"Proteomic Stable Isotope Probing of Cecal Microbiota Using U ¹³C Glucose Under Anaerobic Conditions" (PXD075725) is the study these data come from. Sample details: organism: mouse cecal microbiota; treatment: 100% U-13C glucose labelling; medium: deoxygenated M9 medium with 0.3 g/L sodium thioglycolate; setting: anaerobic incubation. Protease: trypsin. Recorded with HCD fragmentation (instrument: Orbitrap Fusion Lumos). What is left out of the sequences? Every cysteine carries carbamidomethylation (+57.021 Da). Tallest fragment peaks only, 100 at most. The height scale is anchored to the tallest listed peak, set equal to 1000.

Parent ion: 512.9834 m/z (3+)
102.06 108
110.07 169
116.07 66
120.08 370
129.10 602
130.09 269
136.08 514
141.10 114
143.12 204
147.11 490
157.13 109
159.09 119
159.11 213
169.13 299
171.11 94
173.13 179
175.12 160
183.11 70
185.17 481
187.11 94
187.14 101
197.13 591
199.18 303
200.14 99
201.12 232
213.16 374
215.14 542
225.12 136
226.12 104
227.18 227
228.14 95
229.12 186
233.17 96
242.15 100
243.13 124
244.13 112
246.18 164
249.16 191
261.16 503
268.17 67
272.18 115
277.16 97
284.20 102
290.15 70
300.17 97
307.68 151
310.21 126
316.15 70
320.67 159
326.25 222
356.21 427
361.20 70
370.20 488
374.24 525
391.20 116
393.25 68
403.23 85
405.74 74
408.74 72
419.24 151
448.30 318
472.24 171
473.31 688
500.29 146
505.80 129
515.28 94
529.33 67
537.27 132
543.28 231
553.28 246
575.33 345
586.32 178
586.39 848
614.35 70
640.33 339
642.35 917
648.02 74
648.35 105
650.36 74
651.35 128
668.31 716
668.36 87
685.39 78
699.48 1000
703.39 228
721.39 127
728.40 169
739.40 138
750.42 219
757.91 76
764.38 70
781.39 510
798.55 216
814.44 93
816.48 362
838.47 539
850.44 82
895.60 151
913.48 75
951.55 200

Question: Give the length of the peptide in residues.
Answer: 14 residues in total.

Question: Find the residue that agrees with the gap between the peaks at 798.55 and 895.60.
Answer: The two peaks differ by 97.05; this matches proline (P), residue mass 97.05.

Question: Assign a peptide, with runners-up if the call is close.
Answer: VAKEDVPVLLVINK (confidence 99%)

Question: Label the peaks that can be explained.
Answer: y1 147.11, y2 261.16, y3 374.24, y4 473.31, y5 586.39, y6 699.48, y7 798.55, y8 895.60, y8++ 448.30, b2 171.11, b5 543.28, b6 642.35, b7 739.40, b7++ 370.20, b8 838.47, b9 951.55, y1-H2O 129.10, y1-NH3 130.09, y2-NH3 244.13, b3-H2O++ 141.10, b7-H2O 721.39, b7-H2O++ 361.20, a2 143.12, a5 515.28, a6 614.35, internal PVL 310.21, internal VLL 326.25, internal KEDV 472.24, imm E 102.06

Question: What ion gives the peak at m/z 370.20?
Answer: m/z 370.20, ion b7++, the first 7 residues (VAKEDVP), charge 2+.